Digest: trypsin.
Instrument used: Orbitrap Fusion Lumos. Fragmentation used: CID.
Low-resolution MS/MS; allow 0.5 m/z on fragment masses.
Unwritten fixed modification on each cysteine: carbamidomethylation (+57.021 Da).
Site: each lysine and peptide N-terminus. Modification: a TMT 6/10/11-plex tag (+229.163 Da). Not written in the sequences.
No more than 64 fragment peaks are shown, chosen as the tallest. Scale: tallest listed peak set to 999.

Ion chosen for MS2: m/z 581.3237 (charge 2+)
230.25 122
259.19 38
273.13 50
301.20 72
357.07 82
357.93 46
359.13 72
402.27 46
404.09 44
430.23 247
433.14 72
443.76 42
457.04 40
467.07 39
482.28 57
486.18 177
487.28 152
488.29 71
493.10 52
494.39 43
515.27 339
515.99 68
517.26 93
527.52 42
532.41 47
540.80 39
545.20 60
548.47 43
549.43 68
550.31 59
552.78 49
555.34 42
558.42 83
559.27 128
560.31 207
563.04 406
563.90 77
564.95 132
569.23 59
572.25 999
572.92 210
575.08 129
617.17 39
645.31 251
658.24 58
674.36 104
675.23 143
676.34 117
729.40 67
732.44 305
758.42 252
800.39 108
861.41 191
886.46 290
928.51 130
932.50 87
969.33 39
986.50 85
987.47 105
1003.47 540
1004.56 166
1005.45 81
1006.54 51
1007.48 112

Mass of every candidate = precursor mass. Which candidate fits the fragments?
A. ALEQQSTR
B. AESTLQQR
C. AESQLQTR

C
Counting the matched b and y ions gives 4 for A, 8 for B and 11 for C.

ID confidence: 99%
Matched peaks:
273.13	a1
301.20	b1
402.27	a2
404.09	y3
430.23	b2
517.26	b3 or y4
572.25	prec-H2O^2
645.31	y5 or b4
732.44	y6
758.42	b5
861.41	y7
886.46	b6
987.47	b7